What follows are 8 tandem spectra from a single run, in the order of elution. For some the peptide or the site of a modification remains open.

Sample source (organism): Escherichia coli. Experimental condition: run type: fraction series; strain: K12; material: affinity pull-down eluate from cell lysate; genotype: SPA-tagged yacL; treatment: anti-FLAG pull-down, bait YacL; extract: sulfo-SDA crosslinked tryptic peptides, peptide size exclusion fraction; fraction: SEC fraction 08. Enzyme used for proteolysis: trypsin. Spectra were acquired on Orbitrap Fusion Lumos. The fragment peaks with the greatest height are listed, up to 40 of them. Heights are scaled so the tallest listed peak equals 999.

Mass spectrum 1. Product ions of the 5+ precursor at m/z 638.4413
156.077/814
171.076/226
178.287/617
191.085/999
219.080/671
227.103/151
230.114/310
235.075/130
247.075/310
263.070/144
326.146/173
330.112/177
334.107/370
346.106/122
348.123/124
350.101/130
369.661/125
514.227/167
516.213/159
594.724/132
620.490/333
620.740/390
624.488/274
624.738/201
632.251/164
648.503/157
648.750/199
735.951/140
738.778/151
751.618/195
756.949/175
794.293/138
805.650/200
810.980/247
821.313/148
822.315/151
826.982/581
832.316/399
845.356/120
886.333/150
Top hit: SMDM(+15.99)TQPEGEHSAHEGMEGM(+15.99)DMSHAESAH
Reliability: less likely, 25%
Competing matches: SMDM(+15.99)TQPEGEHSAHEGMEGMDM(+15.99)SHAESAH - less likely, 15%; SMDMTQPEGEHSAHEGM(+15.99)EGM(+15.99)DMSHAESAH - less likely, 15%; SMDMTQPEGEHSAHEGM(+15.99)EGMDM(+15.99)SHAESAH - less likely, 10%
Fragment matches (top candidate):
156.077	y1
191.085	a2
219.080	b2
227.103	internal-PE
230.114	internal-TQ
235.075	internal-DM(+15.99)-CO
247.075	internal-MD
263.070	internal-DM(+15.99)
326.146	y6++
334.107	b3
369.661	y7++
514.227	y5
594.724	y11++
751.618	y21+++
826.982	y23+++
886.333	y16++

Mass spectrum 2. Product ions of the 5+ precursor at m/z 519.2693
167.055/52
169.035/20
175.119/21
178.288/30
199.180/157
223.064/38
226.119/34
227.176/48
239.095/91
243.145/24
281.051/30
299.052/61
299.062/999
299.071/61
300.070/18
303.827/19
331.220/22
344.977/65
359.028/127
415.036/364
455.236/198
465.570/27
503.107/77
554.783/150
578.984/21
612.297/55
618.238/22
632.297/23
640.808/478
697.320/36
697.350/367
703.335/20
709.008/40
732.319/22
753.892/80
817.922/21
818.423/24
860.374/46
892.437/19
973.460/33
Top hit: ILNKPMNM(+15.99)QLLGDAQPHTGGERR
Reliability: about even, 45%
Competing matches: ILNKPM(+15.99)NMQLLGDAQPHTGGERR - about even, 40%
Fragment matches (top candidate):
175.119	y1
199.180	a2
226.119	internal-QP
227.176	b2
243.145	internal-NK
303.827	y8+++
331.220	y2
455.236	y8++
554.783	y10++
612.297	y11++
618.238	internal-PMNM(+15.99)Q
632.297	y12-NH3++
640.808	y12++
697.350	y13++
753.892	y14++
817.922	y15++
818.423	y15++ M+1
892.437	y8-NH3

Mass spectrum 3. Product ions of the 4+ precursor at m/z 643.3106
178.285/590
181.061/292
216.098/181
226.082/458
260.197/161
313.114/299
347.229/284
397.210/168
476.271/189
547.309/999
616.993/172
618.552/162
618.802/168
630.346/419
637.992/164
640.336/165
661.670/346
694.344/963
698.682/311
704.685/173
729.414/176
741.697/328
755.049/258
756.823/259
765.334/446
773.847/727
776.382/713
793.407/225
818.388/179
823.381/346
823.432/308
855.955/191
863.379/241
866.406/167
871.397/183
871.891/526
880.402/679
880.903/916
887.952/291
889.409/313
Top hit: ENSQEAHEAIRPSDVNVM(+15.99)AESLK
Reliability: almost certain, 99%
Mods: oxidation on M18
Molecular formula: C105H172N32O41S
Share of listed intensity explained: 69%
Fragment matches:
216.098	a2
226.082	b2-H2O
260.197	y2
313.114	b3-H2O
347.229	y3
397.210	y7++
476.271	y4
547.309	y5
630.346	y6-CH4SO
637.992	y17+++
661.670	y18+++
694.344	y6
704.685	y19+++
729.414	y7-CH4SO
773.847	b14-H2O++
776.382	y21+++
793.407	y7
823.381	b15-H2O++
823.432	y15++
855.955	y16-CH4SO++
880.402	b16-H2O++
880.903	b16-NH3++
887.952	y16++
889.409	b16++

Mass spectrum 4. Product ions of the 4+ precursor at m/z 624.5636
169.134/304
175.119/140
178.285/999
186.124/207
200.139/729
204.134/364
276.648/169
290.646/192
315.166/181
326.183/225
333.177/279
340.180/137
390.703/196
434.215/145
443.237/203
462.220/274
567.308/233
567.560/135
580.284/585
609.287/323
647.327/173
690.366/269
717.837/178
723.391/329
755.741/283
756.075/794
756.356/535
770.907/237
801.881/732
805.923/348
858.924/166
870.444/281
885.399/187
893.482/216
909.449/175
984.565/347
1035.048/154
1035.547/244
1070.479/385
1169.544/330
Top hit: GKEQHVTIPAHQVNAEFFEEGK
Reliability: almost certain, 99%
Mods: none
Molecular formula: C111H167N31O35
Share of listed intensity explained: 50%
Fragment matches:
186.124	b2
204.134	y2
290.646	b5++
315.166	b3
333.177	y3
340.180	b6++
390.703	b7++
434.215	internal-PAHQ
462.220	y4
580.284	b5
609.287	y5
647.327	internal-PAHQVN
717.837	y12++
756.356	y6
801.881	y14++
805.923	b15++
870.444	b16++
885.399	y7
893.482	b8
1070.479	y9
1169.544	y10

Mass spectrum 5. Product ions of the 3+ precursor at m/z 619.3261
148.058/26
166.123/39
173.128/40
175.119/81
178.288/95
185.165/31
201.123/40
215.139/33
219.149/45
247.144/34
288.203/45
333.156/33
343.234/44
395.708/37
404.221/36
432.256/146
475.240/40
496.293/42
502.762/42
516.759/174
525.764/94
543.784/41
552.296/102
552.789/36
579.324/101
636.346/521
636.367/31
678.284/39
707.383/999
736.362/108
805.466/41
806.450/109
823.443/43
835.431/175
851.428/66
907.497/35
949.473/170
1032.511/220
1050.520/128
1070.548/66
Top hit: AGLLHEDVNTVAGFGLSR
Reliability: almost certain, 99%
Mods: none
Molecular formula: C81H130N24O26
Share of listed intensity explained: 79%
Fragment matches:
173.128	internal-TV-CO
175.119	y1
201.123	internal-TV
333.156	internal-AGFG
432.256	y4
475.240	b9++
502.762	y10-NH3++
516.759	b10-H2O++
525.764	b10++
552.296	y11-NH3++
579.324	y5
636.346	y6
707.383	y7
736.362	b7
806.450	y8
835.431	b8
907.497	y9
949.473	b9
1032.511	b10-H2O
1050.520	b10

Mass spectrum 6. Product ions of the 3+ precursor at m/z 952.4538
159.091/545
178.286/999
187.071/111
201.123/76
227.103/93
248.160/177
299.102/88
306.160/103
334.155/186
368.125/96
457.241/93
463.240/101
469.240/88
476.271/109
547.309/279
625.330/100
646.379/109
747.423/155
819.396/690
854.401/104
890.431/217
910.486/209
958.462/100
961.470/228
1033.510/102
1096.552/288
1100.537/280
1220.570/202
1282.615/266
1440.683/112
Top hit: AAGEKPENGVFWESAGEGEYTVADITK
Reliability: highly likely, 90%
Mods: none
Molecular formula: C126H187N31O45
Share of listed intensity explained: 54%
Fragment matches:
159.091	imm W
187.071	internal-GE
201.123	internal-TV
227.103	internal-PE
248.160	y2
306.160	internal-FW-CO
334.155	internal-FW
457.241	b5
469.240	internal-KPEN
476.271	y4
547.309	y5
646.379	y6
747.423	y7
854.401	b9
910.486	y8
1096.552	y10
1100.537	b11
1282.615	y12
1440.683	y14

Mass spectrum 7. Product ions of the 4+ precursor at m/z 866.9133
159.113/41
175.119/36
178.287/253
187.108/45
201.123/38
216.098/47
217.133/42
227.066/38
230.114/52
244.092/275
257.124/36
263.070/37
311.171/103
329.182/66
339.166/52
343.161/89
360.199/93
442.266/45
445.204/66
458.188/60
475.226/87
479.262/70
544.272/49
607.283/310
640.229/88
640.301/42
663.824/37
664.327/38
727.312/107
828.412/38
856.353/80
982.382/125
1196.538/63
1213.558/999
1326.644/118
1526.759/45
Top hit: DQVDYM(+15.99)DVSTQQVVSVGASLIPFLEHDDANR
Reliability: highly likely, 90%
Mods: oxidation on M6
Molecular formula: C148H230N40O54S
Share of listed intensity explained: 79%
Fragment matches:
159.113	internal-VS-CO
175.119	y1
187.108	internal-VS
201.123	internal-SL
216.098	a2
227.066	b2-NH3
230.114	internal-TQ
244.092	b2
257.124	internal-QQ
263.070	internal-M(+15.99)D
329.182	internal-GASL
343.161	b3
360.199	y3
445.204	internal-STQQ
458.188	b4
475.226	y4
607.283	y10++
663.824	y11++
664.327	y11++ M+1
727.312	y6
856.353	y7
982.382	b8
1196.538	y10-NH3
1213.558	y10
1326.644	y11
1526.759	y13

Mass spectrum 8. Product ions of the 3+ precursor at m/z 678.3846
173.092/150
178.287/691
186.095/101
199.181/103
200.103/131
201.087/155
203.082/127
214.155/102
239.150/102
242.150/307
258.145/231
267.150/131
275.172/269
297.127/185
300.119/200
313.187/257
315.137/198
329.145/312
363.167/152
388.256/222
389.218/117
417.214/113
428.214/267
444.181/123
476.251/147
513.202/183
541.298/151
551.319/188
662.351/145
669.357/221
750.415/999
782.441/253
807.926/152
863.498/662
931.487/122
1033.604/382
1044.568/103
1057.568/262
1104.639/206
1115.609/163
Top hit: AEQVLQLFAGLIAQYIQK
Reliability: almost certain, 99%
Mods: none
Molecular formula: C95H153N23O26
Share of listed intensity explained: 69%
Fragment matches:
173.092	a2
200.103	internal-AQ
201.087	b2
214.155	internal-LQ-CO
242.150	internal-LQ
258.145	y2-NH3
275.172	y2
313.187	internal-IAQ
329.145	b3
363.167	internal-AQY
388.256	y3
389.218	internal-QLF
428.214	b4
476.251	internal-IAQY
541.298	b5
551.319	y4
662.351	y5-NH3
669.357	b6
750.415	y6
782.441	b7
863.498	y7
1033.604	y9
1057.568	b10
1104.639	y10